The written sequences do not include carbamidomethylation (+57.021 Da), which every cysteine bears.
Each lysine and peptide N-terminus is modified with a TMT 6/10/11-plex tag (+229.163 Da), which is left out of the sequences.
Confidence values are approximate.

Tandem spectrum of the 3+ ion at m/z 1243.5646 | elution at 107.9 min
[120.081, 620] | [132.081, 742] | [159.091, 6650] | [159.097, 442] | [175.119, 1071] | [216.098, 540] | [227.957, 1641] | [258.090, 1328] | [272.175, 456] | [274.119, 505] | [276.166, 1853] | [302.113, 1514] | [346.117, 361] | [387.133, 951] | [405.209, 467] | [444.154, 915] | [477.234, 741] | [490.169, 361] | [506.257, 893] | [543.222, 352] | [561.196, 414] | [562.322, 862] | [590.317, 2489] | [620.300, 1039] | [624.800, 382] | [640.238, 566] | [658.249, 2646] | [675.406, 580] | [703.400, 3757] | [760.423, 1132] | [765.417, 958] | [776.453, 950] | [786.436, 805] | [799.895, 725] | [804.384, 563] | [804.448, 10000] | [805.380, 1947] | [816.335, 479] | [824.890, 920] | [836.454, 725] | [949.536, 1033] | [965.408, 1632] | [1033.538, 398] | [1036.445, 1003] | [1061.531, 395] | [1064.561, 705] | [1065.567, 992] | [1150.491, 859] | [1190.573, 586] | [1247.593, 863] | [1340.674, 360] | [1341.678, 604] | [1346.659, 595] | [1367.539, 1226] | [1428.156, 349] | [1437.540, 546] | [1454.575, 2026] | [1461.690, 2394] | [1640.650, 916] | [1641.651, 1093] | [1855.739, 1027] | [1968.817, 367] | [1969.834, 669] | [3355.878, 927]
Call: SCLLTPCEGVDWIISQWSGCNACGQNTETR
P(correct): 99%
Error: +0.8 ppm; Bonds covered: 23 of 29; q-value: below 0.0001; Neutral mass: 3727.672 Da
Ion assignments:
[120.081, 620] unassigned | [132.081, 742] unassigned | [159.091, 6650] immonium W | [159.097, 442] unassigned | [175.119, 1071] y1 | [216.098, 540] internal SQ | [227.957, 1641] unassigned | [258.090, 1328] internal PC | [272.175, 456] unassigned | [274.119, 505] internal WS | [276.166, 1853] y2 | [302.113, 1514] internal DW | [346.117, 361] internal CNA | [387.133, 951] internal PCE | [405.209, 467] y3 | [444.154, 915] internal PCEG | [477.234, 741] b2 | [490.169, 361] unassigned | [506.257, 893] y4 | [543.222, 352] internal PCEGV | [561.196, 414] unassigned | [562.322, 862] a3 | [590.317, 2489] b3 | [620.300, 1039] y5 | [624.800, 382] unassigned | [640.238, 566] unassigned | [658.249, 2646] internal PCEGVD | [675.406, 580] a4 | [703.400, 3757] b4 | [760.423, 1132] unassigned | [765.417, 958] unassigned | [776.453, 950] a5 | [786.436, 805] b5-H2O | [799.895, 725] unassigned | [804.384, 563] unassigned | [804.448, 10000] b5 | [805.380, 1947] y7 | [816.335, 479] unassigned | [824.890, 920] unassigned | [836.454, 725] unassigned | [949.536, 1033] unassigned | [965.408, 1632] y8 | [1033.538, 398] a7 | [1036.445, 1003] y9 | [1061.531, 395] b7 | [1064.561, 705] unassigned | [1065.567, 992] unassigned | [1150.491, 859] y10 | [1190.573, 586] b8 | [1247.593, 863] b9 | [1340.674, 360] unassigned | [1341.678, 604] unassigned | [1346.659, 595] b10 | [1367.539, 1226] y12 | [1428.156, 349] unassigned | [1437.540, 546] y13-NH3 | [1454.575, 2026] y13 | [1461.690, 2394] b11 | [1640.650, 916] y14 | [1641.651, 1093] y14 isotope | [1855.739, 1027] y16 | [1968.817, 367] y17 | [1969.834, 669] y17 isotope | [3355.878, 927] unassigned

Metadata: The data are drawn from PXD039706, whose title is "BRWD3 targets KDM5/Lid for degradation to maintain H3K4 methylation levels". Origin (species): Drosophila melanogaster. Recorded for this sample: material: embryos; time: 18-24 h after egg laying; extract: anti-HA immunoprecipitation; mixed conditions: BRWD3-HA IP and Oregon-R control IP, 3 replicates each. The digestion used trypsin. The instrument was Orbitrap Fusion, and the fragmentation method was HCD.